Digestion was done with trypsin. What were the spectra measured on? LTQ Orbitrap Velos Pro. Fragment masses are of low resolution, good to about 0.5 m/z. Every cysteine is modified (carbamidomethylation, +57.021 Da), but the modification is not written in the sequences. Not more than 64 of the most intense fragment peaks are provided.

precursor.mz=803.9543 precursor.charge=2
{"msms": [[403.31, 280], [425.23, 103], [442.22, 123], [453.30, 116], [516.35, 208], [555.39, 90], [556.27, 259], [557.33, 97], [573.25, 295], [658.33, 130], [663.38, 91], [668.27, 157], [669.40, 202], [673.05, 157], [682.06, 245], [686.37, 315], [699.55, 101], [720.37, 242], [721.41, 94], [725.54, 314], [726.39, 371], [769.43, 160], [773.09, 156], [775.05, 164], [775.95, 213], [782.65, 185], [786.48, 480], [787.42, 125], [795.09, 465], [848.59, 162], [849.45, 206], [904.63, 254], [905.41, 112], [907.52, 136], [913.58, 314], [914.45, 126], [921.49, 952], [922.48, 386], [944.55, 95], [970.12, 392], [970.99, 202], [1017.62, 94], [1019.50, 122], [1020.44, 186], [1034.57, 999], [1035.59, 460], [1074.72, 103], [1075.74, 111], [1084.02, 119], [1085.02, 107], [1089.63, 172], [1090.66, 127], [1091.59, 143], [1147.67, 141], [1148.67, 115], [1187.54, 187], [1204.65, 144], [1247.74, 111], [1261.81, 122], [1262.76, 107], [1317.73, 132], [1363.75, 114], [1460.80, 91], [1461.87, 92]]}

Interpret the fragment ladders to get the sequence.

From precursor m/z 803.9543 and charge 2+, the neutral mass comes to 1605.894 Da.

y series read C-terminus first; origin at water plus a proton (19.018):
y ion 403.31: +384.29 = an unresolved gap
y ion 516.35: +113.04 = L/I
y ion 663.38: +147.03 = F
y ion 720.37: +56.99 = G
y ion 921.49: +201.12 = a gap, perhaps N + S
y ion 1034.57: +113.08 = L/I
y ion 1147.67: +113.10 = L/I
y ion 1261.81: +114.14 = N
Going from the last y ion to the whole peptide (MH+): 345.09 = an unresolved gap

In the b series, reading runs from the N-terminus and begins at a proton (1.007):
b ion 573.25: +572.24 = an unresolved gap
b ion 686.37: +113.12 = L/I
b ion 944.55: +258.18 = a mass that would fit E + E
b ion 1091.59: +147.04 = F
b ion 1204.65: +113.06 = L/I
b ion 1317.73: +113.08 = L/I
b ion 1460.80: +143.07 = an unresolved gap
From the final b ion to the full peptide (MH+, water subtracted): 128.09 = K/Q

These singly charged ions give only part of the sequence: <345.09>NLL<201.12>GFLL<143.07>(K/Q). Mass does not tell L from I, so L stands for either.

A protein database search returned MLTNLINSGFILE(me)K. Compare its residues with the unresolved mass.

345.09 Da is MLT, whose residues add up to 345.172.
201.12 Da is NS, whose residues add up to 201.075.
143.07 Da is E(me), whose residues add up to 143.058.
Total: 1605.880 Da calculated, 1605.894 Da from the precursor.

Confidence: good
Interpreted peaks: y3 = 403.31, b4-H2O = 442.22, y4 = 516.35, b5-NH3 = 556.27, b5-NH3 13C = 557.33, b5 = 573.25, a6 = 658.33, y5 = 663.38, b6-H2O = 668.27, b6-NH3 = 669.40, y12++ = 682.06, b6 = 686.37, y6 = 720.37, y6 13C = 721.41, prec-H2O++ = 795.09, y8 = 921.49, y8 13C = 922.48, b9 = 944.55, y9 = 1034.57, y9 13C = 1035.59, b10 = 1091.59, y10 = 1147.67, y10 13C = 1148.67, b11-NH3 = 1187.54, b11 = 1204.65, y11 = 1261.81, y11 13C = 1262.76, b12 = 1317.73, b13 = 1460.80, b13 13C = 1461.87